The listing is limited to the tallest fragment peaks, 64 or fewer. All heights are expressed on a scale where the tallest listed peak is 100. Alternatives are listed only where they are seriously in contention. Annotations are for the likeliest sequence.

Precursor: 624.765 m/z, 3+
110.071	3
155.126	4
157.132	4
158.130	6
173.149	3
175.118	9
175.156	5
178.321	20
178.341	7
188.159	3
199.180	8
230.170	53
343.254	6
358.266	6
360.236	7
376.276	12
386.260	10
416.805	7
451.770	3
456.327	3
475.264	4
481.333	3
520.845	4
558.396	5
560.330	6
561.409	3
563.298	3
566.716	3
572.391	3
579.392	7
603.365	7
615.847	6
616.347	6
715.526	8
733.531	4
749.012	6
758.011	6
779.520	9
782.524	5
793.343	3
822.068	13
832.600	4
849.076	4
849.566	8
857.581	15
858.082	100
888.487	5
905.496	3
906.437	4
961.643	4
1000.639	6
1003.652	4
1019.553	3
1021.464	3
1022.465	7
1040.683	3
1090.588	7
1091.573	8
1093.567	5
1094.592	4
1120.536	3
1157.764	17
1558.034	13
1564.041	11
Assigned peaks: tag ion (230.170), b1 (358.266), y1 (376.276), y3++ (416.805), b4++ (456.327), y4++ (481.333), b5++ (520.845), y6++ (579.392), b2 (715.526), y2 (733.531), b7++ (749.012), y7++ (758.011), y3 (832.600), y4 (961.643), b5 (1040.683), y6 (1157.764)
ID: (+229.16)-KK(+229.16)PVEVK(+229.16)K(+229.16)
Match confidence: 0.70
Other candidates: K(+229.16)K(+229.16)PVEVK(+229.16)K(+229.16) [0.15]
Source protein: FACT complex subunit SSRP1 (SSRP1, Q08945)
Position in protein: 533-540
Neutral mass: 1871.273 Da

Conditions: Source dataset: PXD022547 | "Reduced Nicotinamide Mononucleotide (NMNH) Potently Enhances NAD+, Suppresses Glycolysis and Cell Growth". The sample was obtained from Homo sapiens. Conditions of this sample: material: cultured cells. Protease for the digest: trypsin. MS2 spectra: HCD, acquired on Orbitrap Fusion Lumos.